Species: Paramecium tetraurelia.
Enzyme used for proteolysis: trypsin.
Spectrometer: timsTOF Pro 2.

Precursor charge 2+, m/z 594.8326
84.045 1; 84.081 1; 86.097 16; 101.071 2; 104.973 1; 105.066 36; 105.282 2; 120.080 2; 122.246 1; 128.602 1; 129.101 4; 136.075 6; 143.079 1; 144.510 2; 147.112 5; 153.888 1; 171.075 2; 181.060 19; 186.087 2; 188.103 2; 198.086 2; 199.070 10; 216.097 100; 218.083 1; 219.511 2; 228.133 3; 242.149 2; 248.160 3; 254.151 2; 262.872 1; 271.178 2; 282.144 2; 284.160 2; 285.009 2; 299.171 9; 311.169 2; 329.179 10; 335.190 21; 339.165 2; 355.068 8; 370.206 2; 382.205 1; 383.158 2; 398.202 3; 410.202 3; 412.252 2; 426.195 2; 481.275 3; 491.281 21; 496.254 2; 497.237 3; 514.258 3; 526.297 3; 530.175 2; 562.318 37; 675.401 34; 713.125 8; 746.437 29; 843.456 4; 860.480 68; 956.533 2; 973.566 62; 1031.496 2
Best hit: SQLNALAGVSTK
Est. probability: 99%
Other candidates: -
Elemental formula: C50H89N15O18
Calculated monoisotopic mass: 1187.6510 Da
Intensity explained: 79%
Cleavages seen: 9 of 11
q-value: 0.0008
Observed mass: 1187.651 Da
What each peak is:
immonium Q-NH3 84.045
immonium K-NH3 84.081
immonium L/I 86.097
immonium Q 101.071
y1-H2O 129.101
y1 147.112
int. NA 186.087
a2 188.103
b2-H2O 198.086
b2-NH3 199.070
b2 216.097
int. LN 228.133
int. QL 242.149
y2 248.160
int. LNA 299.171
b3-H2O 311.169
b3 329.179
y3 335.190
int. NALA 370.206
int. LNAL 412.252
b4-NH3 426.195
y5 491.281
b5-H2O 496.254
b5-NH3 497.237
b5 514.258
y6 562.318
y7 675.401
y8 746.437
y9-NH3 843.456
y9 860.480
y10-NH3 956.533
y10 973.566